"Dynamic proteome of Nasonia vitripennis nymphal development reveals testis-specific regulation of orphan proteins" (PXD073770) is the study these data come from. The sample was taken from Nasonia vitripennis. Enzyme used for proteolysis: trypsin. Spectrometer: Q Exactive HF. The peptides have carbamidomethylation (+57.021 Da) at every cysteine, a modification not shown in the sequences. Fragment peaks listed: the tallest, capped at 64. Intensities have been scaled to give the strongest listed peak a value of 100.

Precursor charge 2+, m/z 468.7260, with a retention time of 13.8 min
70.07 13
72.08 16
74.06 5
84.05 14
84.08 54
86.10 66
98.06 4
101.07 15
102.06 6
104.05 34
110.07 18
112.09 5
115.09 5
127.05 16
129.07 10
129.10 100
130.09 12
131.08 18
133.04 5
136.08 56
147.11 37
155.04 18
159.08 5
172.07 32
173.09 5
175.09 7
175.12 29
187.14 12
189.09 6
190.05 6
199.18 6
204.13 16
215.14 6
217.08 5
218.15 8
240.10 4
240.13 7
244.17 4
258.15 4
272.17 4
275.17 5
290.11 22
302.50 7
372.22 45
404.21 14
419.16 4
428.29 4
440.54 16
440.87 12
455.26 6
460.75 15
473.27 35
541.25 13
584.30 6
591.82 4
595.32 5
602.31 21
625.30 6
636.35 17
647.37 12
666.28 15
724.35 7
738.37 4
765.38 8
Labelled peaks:
y1 +K: 147.11
y2 +G: 204.13
y3 +A: 275.17
y4 +P: 372.22
y5 +T: 473.27
y7 +YE: 765.38
b2 +GN: 172.07
y1-H2O: 129.10
y1-NH3: 130.09
y3-NH3: 258.15
y5-H2O: 455.26
y6-H2O: 584.30
b2-NH3: 155.04
immonium P: 70.07
immonium T: 74.06
immonium E-H2O: 84.05
immonium K-NH3: 84.08
immonium E: 102.06
immonium Y: 136.08
Peptide matches:
  GNYETPAGK - high, 99%
PTMs: none; Molecular formula: C40H61N11O15; Monoisotopic mass: 935.4349 Da; Mass error: +2.8 ppm; Bond coverage: 6 of 8; Observed mass: 935.437 Da; Residues whose order the peaks leave open: G1-N2, Y3-E4